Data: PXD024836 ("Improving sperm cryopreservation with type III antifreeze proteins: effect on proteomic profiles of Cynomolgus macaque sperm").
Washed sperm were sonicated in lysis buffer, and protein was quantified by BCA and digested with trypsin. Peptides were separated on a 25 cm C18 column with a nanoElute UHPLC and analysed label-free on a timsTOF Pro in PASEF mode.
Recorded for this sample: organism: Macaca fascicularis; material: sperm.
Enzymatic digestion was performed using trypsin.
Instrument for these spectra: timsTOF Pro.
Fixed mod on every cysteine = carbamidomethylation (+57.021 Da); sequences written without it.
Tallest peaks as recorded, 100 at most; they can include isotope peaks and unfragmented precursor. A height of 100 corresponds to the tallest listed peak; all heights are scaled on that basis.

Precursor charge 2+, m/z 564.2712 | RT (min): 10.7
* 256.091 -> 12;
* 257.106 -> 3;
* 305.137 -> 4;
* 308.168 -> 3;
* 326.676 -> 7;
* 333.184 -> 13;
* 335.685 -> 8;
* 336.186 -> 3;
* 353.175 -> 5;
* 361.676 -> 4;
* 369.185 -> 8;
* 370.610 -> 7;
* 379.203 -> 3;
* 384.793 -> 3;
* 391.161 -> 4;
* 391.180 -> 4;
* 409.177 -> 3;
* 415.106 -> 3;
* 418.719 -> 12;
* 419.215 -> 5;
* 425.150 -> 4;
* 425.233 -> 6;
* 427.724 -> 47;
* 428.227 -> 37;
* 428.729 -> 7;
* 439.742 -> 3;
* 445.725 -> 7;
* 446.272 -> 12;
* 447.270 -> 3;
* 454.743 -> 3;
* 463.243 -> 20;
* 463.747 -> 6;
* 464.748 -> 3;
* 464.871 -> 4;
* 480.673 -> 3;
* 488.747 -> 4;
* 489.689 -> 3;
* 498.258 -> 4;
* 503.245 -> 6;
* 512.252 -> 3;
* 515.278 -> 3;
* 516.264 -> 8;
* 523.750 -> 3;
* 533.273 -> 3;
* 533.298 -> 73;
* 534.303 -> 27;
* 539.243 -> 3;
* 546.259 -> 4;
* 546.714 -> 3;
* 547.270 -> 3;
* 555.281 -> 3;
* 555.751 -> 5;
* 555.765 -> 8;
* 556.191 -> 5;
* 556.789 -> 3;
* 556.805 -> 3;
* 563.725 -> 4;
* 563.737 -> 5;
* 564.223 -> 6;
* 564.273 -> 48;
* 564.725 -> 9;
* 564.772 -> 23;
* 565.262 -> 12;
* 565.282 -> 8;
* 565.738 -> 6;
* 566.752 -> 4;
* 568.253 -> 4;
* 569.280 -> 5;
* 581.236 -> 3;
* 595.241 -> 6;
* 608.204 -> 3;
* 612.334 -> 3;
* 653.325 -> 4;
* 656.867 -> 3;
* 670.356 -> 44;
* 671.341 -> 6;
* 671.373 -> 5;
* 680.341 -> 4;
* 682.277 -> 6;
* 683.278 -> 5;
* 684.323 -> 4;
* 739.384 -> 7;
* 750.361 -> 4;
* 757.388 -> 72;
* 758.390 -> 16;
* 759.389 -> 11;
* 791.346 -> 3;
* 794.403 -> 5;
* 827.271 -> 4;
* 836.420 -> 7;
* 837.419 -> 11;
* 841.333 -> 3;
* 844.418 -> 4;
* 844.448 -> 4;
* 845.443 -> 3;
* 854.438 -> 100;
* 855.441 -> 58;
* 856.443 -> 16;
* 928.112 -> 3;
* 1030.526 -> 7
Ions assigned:
| m/z | ion |
|---|---|
| 333.184 | y3 +SAR |
| 446.272 | y4 +I |
| 533.298 | y5 +S |
| 670.356 | y6 +H |
| 335.685 | y6 2+ |
| 757.388 | y7 +S |
| 379.203 | y7 2+ |
| 854.438 | y8 +P |
| 427.724 | y8 2+ |
| 463.243 | y9 2+ +A |
| 595.241 | b6 |
| 682.277 | b7 +S |
| 516.264 | y5-NH3 |
| 653.325 | y6-NH3 |
| 326.676 | y6-H2O 2+ |
| 739.384 | y7-H2O |
| 836.420 | y8-H2O |
| 837.419 | y8-NH3 |
| 418.719 | y8-H2O 2+ |
| 419.215 | y8-NH3 2+ |
| 256.091 | b3-H2O |
| 555.765 | prec-NH3 2+ |
| 564.273 | prec 2+ |
| 409.177 | internal PSHS |
| 336.186 | y6 2+ isotope |
| 428.227 | y8 2+ isotope |
| 428.729 | y8 2+ 2nd isotope |
| 463.747 | y9 2+ isotope |
| 534.303 | y5 isotope |
| 564.772 | prec 2+ isotope |
| 683.278 | b7 isotope |
| 758.390 | y7 isotope |
| 759.389 | y7 2nd isotope |
| 855.441 | y8 isotope |
| 856.443 | y8 2nd isotope |
Best hit: DSAPSHSISAR
Conf.: 99%
Molecular formula: C45H74N16O18
Precursor neutral mass: 1126.528 Da
Residues the ladder does not order: D1-S2, S9-R11